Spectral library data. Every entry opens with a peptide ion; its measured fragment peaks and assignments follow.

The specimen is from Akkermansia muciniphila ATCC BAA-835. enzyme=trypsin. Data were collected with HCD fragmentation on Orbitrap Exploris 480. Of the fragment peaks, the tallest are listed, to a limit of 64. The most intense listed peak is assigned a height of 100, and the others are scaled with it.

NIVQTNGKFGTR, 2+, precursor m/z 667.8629
110.071 100
129.102 80
153.103 6
155.081 6
175.119 13 y1
183.113 5
200.139 72 a2
201.106 6
224.041 11
228.134 51 b2
235.119 5
327.203 14 b3
333.188 6 y3
480.257 9 y4
495.761 5 y9-H2O++
496.254 10 y9-NH3++
501.264 6
501.516 8
504.765 9 y9++
545.295 6 y10-H2O++
545.790 4 y10-NH3++
554.299 35 y10++
559.292 5
610.843 5 y11++
615.836 9
635.665 15
635.995 14
636.335 11
653.784 4
659.373 7
662.344 8
662.672 7
665.374 10 y6
685.685 6
700.362 4
718.377 5
718.711 9
719.043 8
738.382 9
750.383 5
763.388 5
764.382 5
779.411 16 y7
786.415 5
802.664 4
802.926 6
809.416 8
809.754 7
812.427 5
815.080 22
815.408 23
815.737 12
816.069 6
822.416 4
842.422 7
863.441 5 y8-NH3
880.465 42 y8
944.492 5
989.537 5
990.534 21
991.514 16
1008.523 58 y9
1090.566 6 y10-NH3
1107.591 53 y10
Probability correct: 0.99

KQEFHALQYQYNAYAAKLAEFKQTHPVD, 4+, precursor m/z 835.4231
101.071 23 Q immonium
110.071 21 H immonium
129.102 100
136.076 47 Y immonium
169.134 22 internal PV-CO
197.129 33 internal PV
292.129 18 internal QY
330.166 79 y3
335.669 24 b5++
371.188 36 b6++
427.730 21 b7++
436.244 15
483.247 17 b8-NH3++
491.760 70 b8++
559.296 17
573.292 38 b9++
581.805 20
628.806 16 b10-NH3++
637.321 54 b10++
670.331 23 b5
671.871 14
696.334 14 y6
718.851 19 b11++
726.357 14
741.368 28 b6
742.385 22
775.875 16 b12++
777.913 18 y14++
778.418 22 y14++ 13C
802.898 14
811.392 21 b13++
811.897 23 b13++ 13C
824.418 16 y7
827.427 21
830.079 19
830.398 16
831.169 14 prec-NH3++++
831.418 33 prec-NH3++++ 13C
831.667 22 prec-NH3++++ 13C2
831.902 17
854.452 37 b7
859.457 29 y15++
859.949 27
894.969 25 y16++
895.468 33 y16++ 13C
951.988 48 y17++
964.465 14
971.493 19 y8
980.503 60
982.508 28 b8
1004.511 25
1033.527 54 y18++
1034.025 75 y18++ 13C
1065.522 15
1071.530 15
1089.043 20 y19-NH3++
1095.569 16
1097.560 19 y19++
1100.542 20 y9
1145.572 18 b9
1171.576 34 y10
1179.088 29 y20++
1243.615 14
1284.667 20 y11
Probability correct: 0.99

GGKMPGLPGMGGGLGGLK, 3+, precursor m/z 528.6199
104.053 67 M immonium
110.071 11
120.081 10
127.087 9 internal PG-CO
129.102 39 y1-H2O
130.086 7 y1-NH3
136.076 6
147.113 13 y1
155.082 41 internal PG
172.108 9
175.119 7
200.140 6
201.069 9
215.139 21
228.135 7 internal GGL
246.091 18 internal GMG
260.140 9
268.165 10 internal PGL
286.123 9 internal MPG
288.134 11
307.178 14
316.187 12
342.203 9
343.159 6
371.210 9
374.186 12 b4
374.240 12 y4
379.718 7
397.220 6
398.213 6 b9++
399.212 15
434.741 7
435.234 9
443.746 6
472.255 91 y11++
488.257 9
500.289 15
510.315 21
535.323 13
544.356 8
556.830 20
559.293 22
565.346 26
601.368 20 y7
612.315 6
613.349 10 a7
614.345 31
623.334 15 b7-H2O
630.333 40
641.345 68 b7
656.336 26
658.389 100 y8
670.887 31
679.363 6
719.396 16
727.908 42
758.428 32
769.412 7
789.430 37 y9
795.422 16 b9
846.451 87 y10
886.486 30
943.504 30 y11
999.574 12
Probability correct: 0.99